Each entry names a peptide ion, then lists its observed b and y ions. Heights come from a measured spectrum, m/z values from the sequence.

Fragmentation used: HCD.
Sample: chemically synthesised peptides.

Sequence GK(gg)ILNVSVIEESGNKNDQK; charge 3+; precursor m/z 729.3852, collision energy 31
147.113 (0.160) = y1;
275.171 (0.220) = y2;
300.167 (0.450) = b2;
373.693 (0.030) = y6++;
390.198 (0.060) = y3;
413.251 (0.350) = b3;
445.720 (0.080) = y8++;
463.277 (0.060) = b8++;
504.241 (0.100) = y4;
510.241 (0.040) = y9++;
526.335 (0.130) = b4;
574.763 (0.040) = y10++;
631.305 (0.150) = y11++;
632.336 (0.070) = y5;
640.378 (0.040) = b5;
680.839 (0.070) = y12++;
724.355 (0.350) = y13++;
739.446 (0.090) = b6;
746.379 (0.040) = y6;
773.889 (0.220) = y14++;
803.401 (0.160) = y7;
826.478 (0.070) = b7;
830.910 (0.500) = y15++;
887.453 (1.000) = y16++;
890.433 (0.280) = y8;
925.547 (0.120) = b8;
943.995 (0.850) = y17++;
1019.475 (0.250) = y9;
1148.518 (0.280) = y10;
1261.602 (0.270) = y11;
1360.670 (0.100) = y12;
1447.702 (0.160) = y13

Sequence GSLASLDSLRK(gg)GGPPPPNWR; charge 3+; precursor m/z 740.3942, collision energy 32
175.119 (0.050) = y1;
258.145 (0.110) = b3;
329.182 (0.060) = b4;
383.703 (0.040) = y6++;
416.214 (0.020) = b5;
432.230 (0.060) = y7++;
572.294 (0.030) = y4;
669.347 (0.100) = y5;
688.371 (0.070) = y11++;
744.913 (0.030) = y12++;
766.399 (0.140) = y6;
788.429 (0.300) = y13++;
845.942 (0.540) = y14++;
863.452 (0.130) = y7;
902.484 (0.380) = y15++;
920.474 (0.030) = y8;
946.000 (1.000) = y16++;
977.495 (0.040) = y9;
981.519 (0.560) = y17++;
1038.061 (0.040) = y18++;
1356.723 (0.050) = b13

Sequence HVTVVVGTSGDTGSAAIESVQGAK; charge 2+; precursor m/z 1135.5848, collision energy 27
237.135 (0.727) = b2;
275.171 (0.182) = y3;
338.182 (0.182) = b3;
403.230 (0.182) = y4;
437.251 (0.364) = b4;
536.319 (0.818) = b5;
589.330 (0.182) = y6;
635.388 (0.818) = b6;
692.409 (0.091) = b7;
718.373 (0.273) = y7;
793.457 (0.182) = b8;
841.423 (0.182) = b18++;
880.489 (0.091) = b9;
973.531 (0.091) = y10;
1052.537 (0.182) = b11;
1117.585 (0.273) = y12;
1218.632 (0.273) = y13;
1390.681 (0.364) = y15;
1439.713 (0.182) = b16;
1477.713 (0.273) = y16;
1552.797 (0.182) = b17;
1578.761 (0.182) = y17;
1635.782 (1.000) = y18;
1681.839 (0.273) = b18;
1734.850 (0.636) = y19;
1833.919 (0.273) = y20

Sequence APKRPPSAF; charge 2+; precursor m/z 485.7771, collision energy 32
166.086 (0.210) = y1;
169.097 (0.070) = b2;
237.123 (0.060) = y2;
297.192 (0.020) = b3;
367.719 (0.240) = b7++;
401.732 (0.060) = y7++;
403.238 (0.090) = b8++;
421.208 (0.020) = y4;
450.259 (1.000) = y8++;
453.293 (0.100) = b4;
518.261 (0.190) = y5;
674.362 (0.180) = y6;
734.431 (0.100) = b7;
802.457 (0.390) = y7;
805.468 (0.100) = b8;
899.510 (0.130) = y8

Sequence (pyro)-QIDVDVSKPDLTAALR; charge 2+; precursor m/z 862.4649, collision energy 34
175.119 (0.100) = y1;
225.123 (0.060) = b2;
288.203 (0.020) = y2;
340.150 (0.260) = b3;
359.240 (0.030) = y3;
428.748 (0.040) = y8++;
430.277 (0.040) = y4;
439.219 (0.360) = b4;
492.795 (0.070) = y9++;
531.325 (0.060) = y5;
536.311 (0.030) = y10++;
554.246 (0.340) = b5;
585.846 (0.050) = y11++;
643.359 (0.040) = y12++;
644.409 (0.250) = y6;
653.314 (0.030) = b6;
692.893 (0.040) = y13++;
740.346 (0.020) = b7;
750.407 (0.020) = y14++;
759.436 (0.040) = y7;
856.489 (1.000) = y8;
984.584 (0.120) = y9;
1071.616 (0.350) = y10;
1170.684 (0.080) = y11;
1285.711 (0.110) = y12

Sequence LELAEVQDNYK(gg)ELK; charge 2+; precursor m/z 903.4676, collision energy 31
147.113 (0.100) = y1;
243.134 (1.000) = b2;
260.197 (0.130) = y2;
356.218 (0.510) = b3;
389.239 (0.110) = y3;
427.255 (0.180) = b4;
556.298 (0.190) = b5;
576.288 (0.030) = y8++;
625.822 (0.080) = y9++;
631.377 (0.210) = y4;
655.366 (0.090) = b6;
690.344 (0.040) = y10++;
725.862 (0.090) = y11++;
782.404 (0.150) = y12++;
783.425 (0.010) = b7;
794.441 (0.120) = y5;
846.926 (0.040) = y13++;
898.452 (0.020) = b8;
908.484 (0.290) = y6;
1012.495 (0.020) = b9;
1023.511 (0.480) = y7;
1151.569 (0.730) = y8;
1175.558 (0.040) = b10;
1250.638 (0.590) = y9;
1379.680 (0.400) = y10;
1417.696 (0.020) = b11;
1450.717 (0.300) = y11;
1546.738 (0.020) = b12;
1563.801 (0.080) = y12

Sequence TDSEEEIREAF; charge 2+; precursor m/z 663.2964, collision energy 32
166.086 (0.280) = y1;
217.082 (1.000) = b2;
237.123 (0.070) = y2;
304.114 (0.170) = b3;
433.157 (0.060) = b4;
480.717 (0.030) = b8++;
522.267 (0.410) = y4;
545.238 (0.040) = b9++;
562.199 (0.030) = b5;
580.757 (0.010) = b10++;
635.351 (0.440) = y5;
691.242 (0.030) = b6;
764.394 (0.450) = y6;
893.436 (0.690) = y7;
960.427 (0.050) = b8;
1022.479 (0.260) = y8;
1089.469 (0.070) = b9;
1109.511 (0.660) = y9;
1160.507 (0.050) = b10;
1224.538 (0.100) = y10

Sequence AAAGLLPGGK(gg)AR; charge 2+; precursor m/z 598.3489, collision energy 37
143.081 (0.040) = b2;
175.119 (0.050) = y1;
214.119 (0.020) = b3;
271.140 (0.090) = b4;
350.198 (0.100) = y6++;
384.224 (0.090) = b5;
545.315 (0.020) = y4;
602.337 (0.060) = y5;
699.390 (1.000) = y6;
812.474 (0.170) = y7;
925.558 (0.030) = y8;
982.579 (0.060) = y9;
1053.616 (0.020) = y10